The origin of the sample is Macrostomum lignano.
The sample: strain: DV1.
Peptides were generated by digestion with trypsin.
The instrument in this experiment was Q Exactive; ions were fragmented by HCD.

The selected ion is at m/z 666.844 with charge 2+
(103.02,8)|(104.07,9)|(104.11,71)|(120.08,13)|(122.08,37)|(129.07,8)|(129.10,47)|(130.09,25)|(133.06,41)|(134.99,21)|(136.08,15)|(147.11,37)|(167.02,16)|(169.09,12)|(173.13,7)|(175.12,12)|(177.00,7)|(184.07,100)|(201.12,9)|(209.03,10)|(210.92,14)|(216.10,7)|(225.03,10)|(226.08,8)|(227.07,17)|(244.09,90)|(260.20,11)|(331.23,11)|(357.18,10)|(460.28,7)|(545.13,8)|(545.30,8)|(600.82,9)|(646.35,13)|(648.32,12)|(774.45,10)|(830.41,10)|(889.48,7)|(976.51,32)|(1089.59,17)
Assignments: 147.11 y(1) +K | 260.20 y(2) +L | 331.23 y(3) +A | 460.28 y(4) +E | 646.35 y(5) +W | 774.45 y(6) +K | 889.48 y(7) +D | 976.51 y(8) +S | 1089.59 y(9) +L | 545.30 y(9)^2+ | 244.09 b(2) +DQ | 357.18 b(3) +L | 129.10 y(1)-H2O | 130.09 y(1)-NH3 | 600.82 y(10)-NH3^2+ | 226.08 b(2)-H2O | 227.07 b(2)-NH3 | 216.10 a(2)
Ranked matches: {"DQLSDKWEALK": 0.99}
Share of listed intensity explained: 45% | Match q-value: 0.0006 | Order not shown by the fragments: D1-Q2